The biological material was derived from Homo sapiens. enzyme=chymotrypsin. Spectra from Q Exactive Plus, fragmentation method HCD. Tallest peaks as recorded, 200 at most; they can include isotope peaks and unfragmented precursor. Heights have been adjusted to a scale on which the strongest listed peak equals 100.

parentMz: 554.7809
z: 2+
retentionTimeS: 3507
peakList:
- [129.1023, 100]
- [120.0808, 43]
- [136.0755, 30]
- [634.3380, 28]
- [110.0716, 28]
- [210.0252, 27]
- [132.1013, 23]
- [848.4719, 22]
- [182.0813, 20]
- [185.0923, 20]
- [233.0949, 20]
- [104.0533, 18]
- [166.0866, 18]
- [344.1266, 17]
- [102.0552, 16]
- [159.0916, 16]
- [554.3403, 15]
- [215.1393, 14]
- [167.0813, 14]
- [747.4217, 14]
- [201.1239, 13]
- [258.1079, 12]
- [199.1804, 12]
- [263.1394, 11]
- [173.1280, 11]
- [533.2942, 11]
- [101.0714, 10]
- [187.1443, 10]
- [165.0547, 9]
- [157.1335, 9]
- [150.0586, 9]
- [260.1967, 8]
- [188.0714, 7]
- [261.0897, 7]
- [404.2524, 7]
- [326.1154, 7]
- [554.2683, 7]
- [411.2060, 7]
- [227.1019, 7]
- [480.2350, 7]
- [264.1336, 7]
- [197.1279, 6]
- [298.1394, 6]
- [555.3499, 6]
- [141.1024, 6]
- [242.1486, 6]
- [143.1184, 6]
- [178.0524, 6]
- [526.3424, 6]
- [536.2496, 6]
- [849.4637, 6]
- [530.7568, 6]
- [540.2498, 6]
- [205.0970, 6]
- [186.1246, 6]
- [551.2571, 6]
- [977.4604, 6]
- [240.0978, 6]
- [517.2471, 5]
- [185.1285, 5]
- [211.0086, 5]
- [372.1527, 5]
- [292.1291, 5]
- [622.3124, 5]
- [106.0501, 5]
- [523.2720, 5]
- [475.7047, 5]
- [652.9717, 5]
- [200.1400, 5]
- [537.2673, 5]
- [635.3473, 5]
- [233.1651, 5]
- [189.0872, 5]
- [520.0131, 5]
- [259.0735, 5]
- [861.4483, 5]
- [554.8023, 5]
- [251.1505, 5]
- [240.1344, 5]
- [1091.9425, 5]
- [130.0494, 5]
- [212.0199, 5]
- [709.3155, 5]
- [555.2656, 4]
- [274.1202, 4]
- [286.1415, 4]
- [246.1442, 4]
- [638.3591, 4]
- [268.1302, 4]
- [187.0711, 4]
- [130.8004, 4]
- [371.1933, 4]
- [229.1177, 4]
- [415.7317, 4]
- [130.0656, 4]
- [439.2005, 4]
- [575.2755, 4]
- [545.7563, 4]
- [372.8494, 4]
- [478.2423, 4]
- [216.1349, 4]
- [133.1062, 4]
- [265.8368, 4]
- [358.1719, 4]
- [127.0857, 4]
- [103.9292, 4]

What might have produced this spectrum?
1) EMTLTEGSKL: very strong

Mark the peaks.
y1: 132.10
y2: 260.20
y4: 404.25
y5: 533.29
y6: 634.34
y7: 747.42
y8: 848.47
b2: 261.09
b9: 977.46
y8-H2O 2+: 415.73
b3-H2O: 344.13
b9-H2O 2+: 480.24
a1: 102.06
a2: 233.09
Imm-M: 104.05
y1 13C: 133.11
y6 13C: 635.35

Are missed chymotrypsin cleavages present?
The number of missed sites is 1: after L4.

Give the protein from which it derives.
Enoyl-CoA hydratase, mitochondrial (ECHS1, P30084), residues 249 to 258.

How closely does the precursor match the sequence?
A theoretical m/z of 554.7814 puts the error at -0.8 ppm.

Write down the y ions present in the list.
y1, y2, y4, y5, y6, y7 and y8.